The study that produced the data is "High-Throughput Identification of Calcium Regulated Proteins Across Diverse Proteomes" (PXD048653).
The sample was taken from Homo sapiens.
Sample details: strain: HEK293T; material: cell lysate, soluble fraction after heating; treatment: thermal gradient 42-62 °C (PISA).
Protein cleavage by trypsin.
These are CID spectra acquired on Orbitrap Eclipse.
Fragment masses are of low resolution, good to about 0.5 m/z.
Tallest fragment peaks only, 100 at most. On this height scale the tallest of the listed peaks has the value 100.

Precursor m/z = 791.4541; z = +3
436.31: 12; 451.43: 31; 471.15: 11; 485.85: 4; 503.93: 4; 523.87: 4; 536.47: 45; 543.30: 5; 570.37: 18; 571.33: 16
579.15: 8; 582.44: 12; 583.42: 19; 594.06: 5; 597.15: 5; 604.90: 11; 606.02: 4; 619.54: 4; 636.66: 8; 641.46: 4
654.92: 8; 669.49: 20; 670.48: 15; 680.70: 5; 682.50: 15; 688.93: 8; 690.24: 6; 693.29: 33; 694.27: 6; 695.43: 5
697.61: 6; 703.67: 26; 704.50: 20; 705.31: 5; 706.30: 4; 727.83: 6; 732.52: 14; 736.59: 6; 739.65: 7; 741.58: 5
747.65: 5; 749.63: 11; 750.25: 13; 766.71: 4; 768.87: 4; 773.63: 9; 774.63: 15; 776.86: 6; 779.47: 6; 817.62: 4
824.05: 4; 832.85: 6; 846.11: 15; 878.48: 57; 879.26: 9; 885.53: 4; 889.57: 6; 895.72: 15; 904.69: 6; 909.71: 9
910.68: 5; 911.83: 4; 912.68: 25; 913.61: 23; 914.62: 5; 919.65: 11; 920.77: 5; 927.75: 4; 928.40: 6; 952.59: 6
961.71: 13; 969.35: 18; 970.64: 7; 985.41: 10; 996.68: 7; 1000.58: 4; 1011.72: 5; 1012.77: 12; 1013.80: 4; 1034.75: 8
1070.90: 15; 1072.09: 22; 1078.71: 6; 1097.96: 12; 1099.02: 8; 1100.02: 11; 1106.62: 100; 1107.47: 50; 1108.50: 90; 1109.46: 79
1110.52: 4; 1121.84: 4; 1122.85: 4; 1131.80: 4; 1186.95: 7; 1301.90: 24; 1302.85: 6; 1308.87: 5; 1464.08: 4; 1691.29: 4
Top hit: [TMTpro]-MFVGGLSW[Trp->Kynurenin]DTSK[TMTpro]K[TMTpro] [0.90]
Modified residues: a TMTpro tag on the N-terminus, oxidation to kynurenine on W8, a TMTpro tag on K12 and a TMTpro tag on K13 | Monoisotopic mass: 2371.3391 Da | Precursor error: +0.6 ppm | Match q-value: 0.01 | Species: Homo sapiens | Measured neutral mass: 2371.340 Da
Annotation:
ion	m/z
y4++	536.47
b10-H2O++	693.29
y1	451.43
b2	583.42
y12++	969.35
y11++	895.72
b3	682.50
y10++	846.11
y7++	732.52
b12++	961.71
b1	436.31
b6	909.71
y6++	688.93
y5	1186.95
b7	996.68
b4	739.65
b6 iso1	910.68
y7	1464.08
y9++	817.62